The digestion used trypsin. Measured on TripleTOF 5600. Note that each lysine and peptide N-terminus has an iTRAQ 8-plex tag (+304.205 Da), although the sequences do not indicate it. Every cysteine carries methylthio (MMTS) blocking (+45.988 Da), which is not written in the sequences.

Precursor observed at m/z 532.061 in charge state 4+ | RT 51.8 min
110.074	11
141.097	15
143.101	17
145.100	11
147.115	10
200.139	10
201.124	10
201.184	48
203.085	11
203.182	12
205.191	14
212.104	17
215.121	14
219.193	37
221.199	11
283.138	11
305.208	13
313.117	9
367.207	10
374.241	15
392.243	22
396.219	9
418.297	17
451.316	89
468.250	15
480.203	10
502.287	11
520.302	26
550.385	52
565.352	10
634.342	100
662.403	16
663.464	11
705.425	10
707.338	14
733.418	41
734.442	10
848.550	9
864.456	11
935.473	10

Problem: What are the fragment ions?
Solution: {"201.124": "SI internal", "203.085": "MA internal", "392.243": "b1", "451.316": "y1", "502.287": "b2-H2O", "520.302": "b2", "550.385": "y2", "634.342": "b3", "663.464": "y3", "733.418": "b4", "848.550": "y5", "864.456": "b5"}

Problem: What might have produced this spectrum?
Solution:
- SQNVMAAASIANIVK | 0.99

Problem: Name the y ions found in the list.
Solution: y1, y2, y3 and y5.

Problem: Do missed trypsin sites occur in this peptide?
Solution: None were missed.

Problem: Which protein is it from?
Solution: T-complex protein 1 subunit alpha (TCP1, P17987), residues 19 to 33.

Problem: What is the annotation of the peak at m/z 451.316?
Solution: The ion y1 accounts for m/z 451.316: the last residue (K), charge 1+.